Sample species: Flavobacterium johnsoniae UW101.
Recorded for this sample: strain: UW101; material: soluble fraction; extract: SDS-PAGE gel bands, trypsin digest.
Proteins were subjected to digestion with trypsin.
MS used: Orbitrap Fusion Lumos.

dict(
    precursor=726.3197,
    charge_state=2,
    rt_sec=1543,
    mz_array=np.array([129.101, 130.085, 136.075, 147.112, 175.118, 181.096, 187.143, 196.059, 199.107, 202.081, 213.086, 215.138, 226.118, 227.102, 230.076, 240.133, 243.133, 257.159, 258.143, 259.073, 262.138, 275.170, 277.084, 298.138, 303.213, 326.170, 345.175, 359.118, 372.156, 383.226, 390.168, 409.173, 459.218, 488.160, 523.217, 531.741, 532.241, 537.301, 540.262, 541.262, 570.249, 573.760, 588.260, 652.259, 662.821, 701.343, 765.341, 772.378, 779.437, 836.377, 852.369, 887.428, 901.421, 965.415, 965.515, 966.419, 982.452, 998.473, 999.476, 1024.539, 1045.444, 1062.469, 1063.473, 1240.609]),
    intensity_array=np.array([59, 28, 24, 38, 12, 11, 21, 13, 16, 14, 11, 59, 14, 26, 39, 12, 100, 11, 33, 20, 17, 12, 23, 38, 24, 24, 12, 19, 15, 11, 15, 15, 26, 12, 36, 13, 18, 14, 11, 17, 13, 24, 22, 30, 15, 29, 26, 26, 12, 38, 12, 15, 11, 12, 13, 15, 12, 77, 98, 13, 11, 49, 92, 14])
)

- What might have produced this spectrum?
  IEM(ox)PEALENM(ox)DK
Est. probability: 99%

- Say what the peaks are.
  y1-H2O at 129.101, y1-NH3 at 130.085, y1 at 147.112, a2 at 215.138, b2 at 243.133, y2 at 262.138, int. PEA at 298.138, b3-CH4SO at 326.170, y3-CH4SO at 345.175, b3-H2O at 372.156, b3 at 390.168, y3 at 409.173, y4-CH4SO at 459.218, y4 at 523.217, y9++ at 531.741, int. PEALE at 540.262, y5-CH4SO at 588.260, y5 at 652.259, y6-CH4SO at 701.343, y6 at 765.341, y7-CH4SO at 772.378, y7 at 836.377, y8-CH4SO at 901.421, y8 at 965.415, y9-CH4SO at 998.473, y9-NH3 at 1045.444, y9 at 1062.469

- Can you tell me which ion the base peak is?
  The peak at m/z 243.133 is b2: the first 2 residues (IE), charge 1+.

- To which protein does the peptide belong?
  Pyruvate kinase (Fjoh_1141, A5FKV1), residues 223 to 234.